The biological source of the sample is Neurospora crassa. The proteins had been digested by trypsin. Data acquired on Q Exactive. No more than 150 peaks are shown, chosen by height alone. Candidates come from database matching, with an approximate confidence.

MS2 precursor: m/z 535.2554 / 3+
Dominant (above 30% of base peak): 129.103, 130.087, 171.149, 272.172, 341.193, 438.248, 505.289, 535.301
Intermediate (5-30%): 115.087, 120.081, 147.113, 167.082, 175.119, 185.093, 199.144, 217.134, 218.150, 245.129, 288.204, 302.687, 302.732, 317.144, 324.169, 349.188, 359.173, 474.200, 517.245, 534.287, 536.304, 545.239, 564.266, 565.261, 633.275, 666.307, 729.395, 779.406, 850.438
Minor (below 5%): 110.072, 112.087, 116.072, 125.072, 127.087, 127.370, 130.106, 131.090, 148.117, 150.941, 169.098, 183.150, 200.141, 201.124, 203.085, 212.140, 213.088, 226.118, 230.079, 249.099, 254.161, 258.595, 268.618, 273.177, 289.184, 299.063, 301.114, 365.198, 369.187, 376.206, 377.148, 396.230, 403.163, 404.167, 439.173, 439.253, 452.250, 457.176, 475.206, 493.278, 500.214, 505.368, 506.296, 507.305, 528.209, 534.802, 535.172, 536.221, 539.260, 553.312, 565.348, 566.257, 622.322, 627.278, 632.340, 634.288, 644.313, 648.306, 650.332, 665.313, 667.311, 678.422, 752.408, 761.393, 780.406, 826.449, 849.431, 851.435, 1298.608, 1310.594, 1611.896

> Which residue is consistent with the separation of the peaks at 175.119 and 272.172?
Gap: 97.053 | Match: proline (P) | Residue mass: 97.053

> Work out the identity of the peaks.
m/z 175.119: y1 +R
m/z 272.172: y2 +P
m/z 439.173: y3 +S(ph)
m/z 268.618: y4++ +P
m/z 633.275: y5 +P
m/z 317.144: y5++
m/z 199.144: b2 +VV
m/z 254.161: y2-H2O
m/z 341.193: y3-H3PO4
m/z 438.248: y4-H3PO4
m/z 650.332: y6-H3PO4
m/z 171.149: a2
m/z 301.114: int. NDA
m/z 359.173: int. PFN
m/z 377.148: int. FND
m/z 474.200: int. PFND
m/z 545.239: int. PFNDA
m/z 112.087: R-NH3 immonium
m/z 120.081: F immonium
m/z 273.177: y2 13C
m/z 439.253: y4-H3PO4 13C
m/z 475.206: int. PFND 13C

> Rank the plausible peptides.
VVPFNDAIDPPS(ph)PR
Estimated probability: 0.99